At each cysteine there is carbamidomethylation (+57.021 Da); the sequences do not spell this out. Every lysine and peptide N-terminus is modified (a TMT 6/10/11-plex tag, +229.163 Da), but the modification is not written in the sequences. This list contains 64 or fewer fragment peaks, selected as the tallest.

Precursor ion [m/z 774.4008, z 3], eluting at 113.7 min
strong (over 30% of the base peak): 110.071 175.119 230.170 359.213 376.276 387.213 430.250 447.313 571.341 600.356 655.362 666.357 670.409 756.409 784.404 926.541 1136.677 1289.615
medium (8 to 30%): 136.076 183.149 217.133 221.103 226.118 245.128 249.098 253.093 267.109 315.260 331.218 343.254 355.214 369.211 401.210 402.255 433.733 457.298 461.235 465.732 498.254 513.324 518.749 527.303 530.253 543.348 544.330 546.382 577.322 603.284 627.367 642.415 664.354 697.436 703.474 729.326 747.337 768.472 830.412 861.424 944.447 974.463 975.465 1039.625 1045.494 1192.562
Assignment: EEDGSLNLDGGDSTGVVAK
Match probability: 90%
Formula: C91[13C]8H163N23[15N]2O38 | Mass error: +0.2 ppm | Explained intensity: 20% | Bonds covered: 7 of 18 | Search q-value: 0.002
Peak annotations: 230.17 is intact tag, 331.22 is a1, 359.21 is b1, 376.28 is y1, 447.31 is y2, 546.38 is y3, 603.28 is b3, 729.33 is b5-H2O, 747.34 is b5, 974.46 is b7

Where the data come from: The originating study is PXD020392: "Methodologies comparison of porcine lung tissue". The sample was taken from Sus scrofa domesticus. Sample conditions: material: lung tissue; tmt mix: control and hydrogen sulfide inhalation lung samples; fraction: fraction 4. Proteins were proteolysed with trypsin. Acquired on Orbitrap Fusion Lumos with HCD.